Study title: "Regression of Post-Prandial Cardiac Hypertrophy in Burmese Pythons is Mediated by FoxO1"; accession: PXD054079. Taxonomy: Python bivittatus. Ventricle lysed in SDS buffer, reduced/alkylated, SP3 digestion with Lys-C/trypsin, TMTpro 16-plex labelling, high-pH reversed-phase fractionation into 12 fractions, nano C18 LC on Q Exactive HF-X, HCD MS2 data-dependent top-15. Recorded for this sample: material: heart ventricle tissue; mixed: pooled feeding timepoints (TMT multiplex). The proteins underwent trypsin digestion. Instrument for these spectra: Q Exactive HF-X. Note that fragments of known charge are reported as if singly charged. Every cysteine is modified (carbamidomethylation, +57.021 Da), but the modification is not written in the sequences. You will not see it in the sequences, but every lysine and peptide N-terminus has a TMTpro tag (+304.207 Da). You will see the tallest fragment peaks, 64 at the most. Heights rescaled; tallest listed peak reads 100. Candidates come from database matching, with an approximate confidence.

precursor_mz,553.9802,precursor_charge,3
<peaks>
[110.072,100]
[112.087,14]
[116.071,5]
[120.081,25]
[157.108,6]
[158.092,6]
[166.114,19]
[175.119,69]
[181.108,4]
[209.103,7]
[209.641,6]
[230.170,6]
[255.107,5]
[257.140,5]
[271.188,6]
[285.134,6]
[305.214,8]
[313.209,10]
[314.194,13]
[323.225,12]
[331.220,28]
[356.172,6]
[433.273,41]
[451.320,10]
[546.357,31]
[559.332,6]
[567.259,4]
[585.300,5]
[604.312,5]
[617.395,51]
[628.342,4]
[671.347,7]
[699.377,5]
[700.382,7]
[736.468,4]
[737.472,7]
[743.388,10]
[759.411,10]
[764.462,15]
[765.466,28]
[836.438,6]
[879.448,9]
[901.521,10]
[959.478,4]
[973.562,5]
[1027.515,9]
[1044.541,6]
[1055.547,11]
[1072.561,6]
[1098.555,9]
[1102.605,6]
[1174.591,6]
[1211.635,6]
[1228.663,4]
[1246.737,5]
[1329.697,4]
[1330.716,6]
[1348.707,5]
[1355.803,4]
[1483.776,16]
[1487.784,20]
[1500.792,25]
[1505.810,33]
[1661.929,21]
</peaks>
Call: QIAFHAELDRR
Confidence: 0.99
Calculated mass: 1658.9177 Da
Error: +0.6 ppm
Bond coverage: 8 of 10
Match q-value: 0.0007
Organism: Python bivittatus
Order not shown by the fragments: A6-E7, L8-D9
Marked peaks:
<peaks>
[110.072,100] H immonium
[112.087,14] R-17 immonium
[116.071,5] ?
[120.081,25] F immonium
[157.108,6] y1-18
[158.092,6] y1-17
[166.114,19] y2^2
[175.119,69] y1
[181.108,4] internal HA-28
[209.103,7] internal HA
[209.641,6] ?
[230.170,6] ?
[255.107,5] ?
[257.140,5] internal FH-28
[271.188,6] ?
[285.134,6] internal FH
[305.214,8] intact tag
[313.209,10] y2-18
[314.194,13] y2-17
[323.225,12] ?
[331.220,28] y2
[356.172,6] internal AFH
[433.273,41] b1
[451.320,10] ?
[546.357,31] b2
[559.332,6] y4
[567.259,4] ?
[585.300,5] ?
[604.312,5] ?
[617.395,51] b3
[628.342,4] ?
[671.347,7] y5-17
[699.377,5] ?
[700.382,7] ?
[736.468,4] a4
[737.472,7] ?
[743.388,10] ?
[759.411,10] y6
[764.462,15] b4
[765.466,28] ?
[836.438,6] ?
[879.448,9] y7-17
[901.521,10] b5
[959.478,4] ?
[973.562,5] ?
[1027.515,9] ?
[1044.541,6] ?
[1055.547,11] ?
[1072.561,6] ?
[1098.555,9] ?
[1102.605,6] ?
[1174.591,6] ?
[1211.635,6] ?
[1228.663,4] ?
[1246.737,5] ?
[1329.697,4] ?
[1330.716,6] ?
[1348.707,5] ?
[1355.803,4] ?
[1483.776,16] ?
[1487.784,20] ?
[1500.792,25] ?
[1505.810,33] ?
[1661.929,21] ?
</peaks>